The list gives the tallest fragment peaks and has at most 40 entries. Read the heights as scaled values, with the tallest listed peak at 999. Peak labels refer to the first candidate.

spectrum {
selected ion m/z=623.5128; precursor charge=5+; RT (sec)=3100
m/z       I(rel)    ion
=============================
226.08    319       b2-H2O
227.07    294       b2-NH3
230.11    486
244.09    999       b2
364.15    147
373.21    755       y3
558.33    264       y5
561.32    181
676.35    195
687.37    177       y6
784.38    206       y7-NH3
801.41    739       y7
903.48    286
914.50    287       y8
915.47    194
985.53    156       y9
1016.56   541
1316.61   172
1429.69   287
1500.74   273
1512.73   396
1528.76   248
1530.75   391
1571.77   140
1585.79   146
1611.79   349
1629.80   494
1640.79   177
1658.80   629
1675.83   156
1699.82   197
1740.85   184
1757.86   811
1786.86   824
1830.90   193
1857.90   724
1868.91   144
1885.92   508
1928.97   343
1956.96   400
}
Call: DQVSAEETEREREVLTQQALNEGKPEK
ID confidence: good, 90%
Molecular formula: C128H213N39O51
Calculated mass: 3112.5273 Da
Precursor error: +0.1 ppm
Explained intensity: 29%
From protein: Elongation factor Ts (tsf, A0A0B6AK42)
Location: 195-221
Order not shown by the fragments: D1-Q2, V3-Q18, G23-K24, P25-K27

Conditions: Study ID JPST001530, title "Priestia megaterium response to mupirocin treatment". organism=Priestia megaterium NBRC 15308 = ATCC 14581. Experimental condition: strain: NBRC 15308 (ATCC 14581). Enzymatic digestion was performed using trypsin. Measurements were performed with Q Exactive as the instrument.